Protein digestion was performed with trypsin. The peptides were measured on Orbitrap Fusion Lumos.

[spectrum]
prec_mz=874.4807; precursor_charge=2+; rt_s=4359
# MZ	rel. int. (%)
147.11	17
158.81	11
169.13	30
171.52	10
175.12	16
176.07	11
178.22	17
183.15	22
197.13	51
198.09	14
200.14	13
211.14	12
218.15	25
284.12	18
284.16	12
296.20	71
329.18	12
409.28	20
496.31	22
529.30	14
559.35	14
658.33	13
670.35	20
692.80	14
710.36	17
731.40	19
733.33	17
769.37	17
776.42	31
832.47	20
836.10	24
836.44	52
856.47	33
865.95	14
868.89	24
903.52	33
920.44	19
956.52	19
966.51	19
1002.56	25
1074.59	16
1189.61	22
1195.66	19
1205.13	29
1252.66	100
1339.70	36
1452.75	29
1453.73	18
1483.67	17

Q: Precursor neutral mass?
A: 1746.947 Da, the result of (m/z minus 1.00728) times 2.

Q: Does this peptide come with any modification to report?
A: Negative.

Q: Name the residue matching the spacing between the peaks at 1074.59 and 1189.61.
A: The gap amounts to 115.02; the matching residue is aspartate (D) at residue mass 115.03.

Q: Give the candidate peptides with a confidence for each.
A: PVVLSPSHTVGDVLEAK
Confidence: almost certain
Could also be: none

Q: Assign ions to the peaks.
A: 147.11 [y1] | 169.13 [a2] | 197.13 [b2] | 200.14 [y2-H2O] | 218.15 [y2] | 296.20 [b3] | 329.18 [y3-H2O] | 409.28 [b4] | 496.31 [b5] | 559.35 [y5] | 670.35 [y13(2+)] | 731.40 [y7] | 776.42 [y15(2+)] | 1074.59 [b11] | 1189.61 [b12] | 1252.66 [y12] | 1339.70 [y13] | 1452.75 [y14]